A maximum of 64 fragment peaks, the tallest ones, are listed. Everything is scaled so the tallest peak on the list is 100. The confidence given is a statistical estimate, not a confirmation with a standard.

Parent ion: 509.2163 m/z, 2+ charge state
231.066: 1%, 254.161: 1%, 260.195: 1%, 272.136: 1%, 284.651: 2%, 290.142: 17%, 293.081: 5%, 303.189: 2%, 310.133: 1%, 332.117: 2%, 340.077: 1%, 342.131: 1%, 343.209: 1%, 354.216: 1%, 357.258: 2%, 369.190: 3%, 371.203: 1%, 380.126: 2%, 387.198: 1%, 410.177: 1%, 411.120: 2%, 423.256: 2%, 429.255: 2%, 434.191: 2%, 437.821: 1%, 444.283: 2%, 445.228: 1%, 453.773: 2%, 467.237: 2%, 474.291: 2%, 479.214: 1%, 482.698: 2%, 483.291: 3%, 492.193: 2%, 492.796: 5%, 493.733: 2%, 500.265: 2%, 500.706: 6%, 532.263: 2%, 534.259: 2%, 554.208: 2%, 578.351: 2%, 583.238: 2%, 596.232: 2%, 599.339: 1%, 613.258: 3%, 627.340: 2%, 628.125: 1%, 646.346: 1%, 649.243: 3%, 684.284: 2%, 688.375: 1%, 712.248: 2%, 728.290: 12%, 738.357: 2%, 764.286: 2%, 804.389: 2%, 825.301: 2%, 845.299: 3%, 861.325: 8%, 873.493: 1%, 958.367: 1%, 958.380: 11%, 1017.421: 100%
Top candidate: RPDEDDDR
Reliability: 0.98
Mods: none | Formula: C38H60N14O19 | Calculated monoisotopic mass: 1016.4159 Da | Cleavages seen: 5 of 7 | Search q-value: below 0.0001 | Protein match: Translation initiation factor IF-2 (infB, Q9AC25) | Location: 349-356 | Protein's organism: Caulobacter vibrioides
Fragment annotation:
mz,ion
290.14,y2
649.24,y5
861.33,y7
254.16,b2
369.19,b3
613.26,b5
728.29,b6
272.14,y2-H2O
596.23,b5-NH3
825.30,b7-H2O
500.71,precursor-NH3++
1017.42,precursor
342.13,int PDE

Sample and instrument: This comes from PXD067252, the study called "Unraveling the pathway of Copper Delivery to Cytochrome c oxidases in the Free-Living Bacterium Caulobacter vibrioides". The sample was taken from Caulobacter vibrioides NA1000. Recorded for this sample: strain: NA1000; material: whole cells. Proteolytic enzyme: trypsin. Run on timsTOF Pro.